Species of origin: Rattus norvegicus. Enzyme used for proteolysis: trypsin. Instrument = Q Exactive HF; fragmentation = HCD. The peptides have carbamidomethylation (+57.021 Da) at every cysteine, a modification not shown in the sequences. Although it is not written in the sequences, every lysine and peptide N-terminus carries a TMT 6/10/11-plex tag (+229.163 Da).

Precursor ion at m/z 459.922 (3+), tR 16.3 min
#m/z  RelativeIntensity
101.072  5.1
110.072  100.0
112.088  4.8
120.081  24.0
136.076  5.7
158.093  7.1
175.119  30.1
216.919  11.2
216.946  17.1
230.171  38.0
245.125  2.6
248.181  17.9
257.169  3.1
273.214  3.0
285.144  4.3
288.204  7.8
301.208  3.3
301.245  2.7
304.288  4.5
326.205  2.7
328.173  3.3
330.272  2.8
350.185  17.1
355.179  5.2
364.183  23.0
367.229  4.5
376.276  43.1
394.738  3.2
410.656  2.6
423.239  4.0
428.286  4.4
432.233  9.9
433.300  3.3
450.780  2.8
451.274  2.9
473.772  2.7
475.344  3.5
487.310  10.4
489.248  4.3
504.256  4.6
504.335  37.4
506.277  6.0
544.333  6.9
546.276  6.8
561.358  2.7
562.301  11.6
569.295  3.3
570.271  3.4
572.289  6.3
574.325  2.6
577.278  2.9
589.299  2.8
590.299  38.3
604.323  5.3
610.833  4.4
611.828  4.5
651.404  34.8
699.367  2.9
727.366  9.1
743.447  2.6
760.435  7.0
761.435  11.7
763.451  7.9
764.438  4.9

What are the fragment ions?
y1 376.276
y2 504.335
y3 651.404
y3²⁺ 326.205
y4²⁺ 394.738
y6²⁺ 473.772
b2 432.233
b3 489.248
b4 590.299
b5 727.366
b5²⁺ 364.183
y2-NH3 487.310
b4-H2O 572.289
b5-H2O²⁺ 355.179
a4 562.301
a5 699.367
Q immonium 101.072
H immonium 110.072
F immonium 120.081
tag ion 230.171

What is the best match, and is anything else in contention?
SDGTHFQK
Confidence: secure

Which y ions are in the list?
y1, y2, y3, y4 and y6.

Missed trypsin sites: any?
It has none.

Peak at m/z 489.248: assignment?
m/z 489.248 is due to b3, that is, the first 3 residues (SDG), charge 1+.